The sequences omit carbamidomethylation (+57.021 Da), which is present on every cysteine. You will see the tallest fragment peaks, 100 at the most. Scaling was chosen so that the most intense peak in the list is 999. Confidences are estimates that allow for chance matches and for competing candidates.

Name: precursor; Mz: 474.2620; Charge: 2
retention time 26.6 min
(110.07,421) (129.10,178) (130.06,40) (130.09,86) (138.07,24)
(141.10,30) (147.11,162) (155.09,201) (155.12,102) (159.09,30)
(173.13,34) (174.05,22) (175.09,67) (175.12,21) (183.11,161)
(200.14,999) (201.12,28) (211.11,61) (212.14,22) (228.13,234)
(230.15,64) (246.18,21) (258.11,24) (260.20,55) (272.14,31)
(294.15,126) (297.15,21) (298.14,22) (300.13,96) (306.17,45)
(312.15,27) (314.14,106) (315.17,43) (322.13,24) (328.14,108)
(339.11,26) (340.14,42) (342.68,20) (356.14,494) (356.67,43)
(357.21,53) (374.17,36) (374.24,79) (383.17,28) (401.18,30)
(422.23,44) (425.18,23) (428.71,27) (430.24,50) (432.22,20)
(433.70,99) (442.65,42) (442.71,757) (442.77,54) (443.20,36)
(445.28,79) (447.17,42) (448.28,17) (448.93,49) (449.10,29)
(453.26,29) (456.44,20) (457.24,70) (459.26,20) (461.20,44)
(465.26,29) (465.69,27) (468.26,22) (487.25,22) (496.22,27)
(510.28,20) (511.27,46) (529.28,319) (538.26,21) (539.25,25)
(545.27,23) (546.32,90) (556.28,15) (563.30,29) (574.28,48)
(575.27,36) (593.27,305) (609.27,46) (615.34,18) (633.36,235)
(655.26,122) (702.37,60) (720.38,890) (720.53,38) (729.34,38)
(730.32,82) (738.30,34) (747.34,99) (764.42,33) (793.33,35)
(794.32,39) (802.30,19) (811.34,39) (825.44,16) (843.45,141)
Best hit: NLSSTANLK, high, 99%
Modifications: none; Monoisotopic mass: 946.5084 Da; Error: +1.1 ppm; Share of listed intensity explained: 37%; Protein match: Titin (Ttn, A2ASS6); Protein positions: 13438-13446; Protein's organism: Mus musculus; Measured neutral mass: 946.509 Da
Marked peaks:
ion	m/z
y1-H2O+	129.10
y1-NH3+	130.09
y1+	147.11
a2+	200.14
b2-NH3+	211.11
b2+	228.13
y2+	260.20
b3-H2O+	297.15
b3-NH3+	298.14
b3+	315.17
y3-NH3+	357.21
y3+	374.24
y4+	445.28
precursor-H2O++	465.26
y5+	546.32
b6+	574.28
y6-H2O+	615.34
y6+	633.36
y7-H2O+	702.37
y7+	720.38

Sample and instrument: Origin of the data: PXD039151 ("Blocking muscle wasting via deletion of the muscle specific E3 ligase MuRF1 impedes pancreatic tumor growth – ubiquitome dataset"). The sample originates from Mus musculus. Peptides were produced with trypsin as the protease. Spectra were recorded on Orbitrap Fusion Lumos using HCD fragmentation.